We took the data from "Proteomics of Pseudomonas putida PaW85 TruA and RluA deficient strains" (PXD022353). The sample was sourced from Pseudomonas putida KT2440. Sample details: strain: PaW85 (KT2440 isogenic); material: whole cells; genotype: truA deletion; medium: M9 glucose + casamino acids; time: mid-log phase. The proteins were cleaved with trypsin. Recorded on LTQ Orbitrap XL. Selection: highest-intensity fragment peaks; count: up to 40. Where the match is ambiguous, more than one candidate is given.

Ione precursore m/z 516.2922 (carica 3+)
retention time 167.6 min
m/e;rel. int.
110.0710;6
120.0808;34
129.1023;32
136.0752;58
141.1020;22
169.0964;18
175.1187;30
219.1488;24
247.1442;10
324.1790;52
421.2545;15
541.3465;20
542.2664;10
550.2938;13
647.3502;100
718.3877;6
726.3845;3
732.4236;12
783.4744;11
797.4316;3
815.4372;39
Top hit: FKLETLPAPEFVR
ID confidence: 0.99
Mods: none | Molecular formula: C74H115N17O19 | Precursor error: -0.5 ppm | Explained intensity: 73% | Bond coverage: 6 of 12 | Protein match: Tryptophan 2-monooxygenase (PP_4983, Q88D45) | Protein positions: 90-102 | Organism: Pseudomonas putida | Precursor neutral mass: 1545.855 Da | Residues whose order the peaks leave open: F1-L6, F11-V12
Marked peaks: y1 (175.1187), y3 (421.2545), y4 (550.2938), y5 (647.3502), y5++ (324.1790), y6 (718.3877), y7 (815.4372), b6 (732.4236), y7-H2O (797.4316), internal-PA-CO (141.1020), internal-PA (169.0964), internal-FV-CO (219.1488), internal-FV (247.1442), imm(F) (120.0808)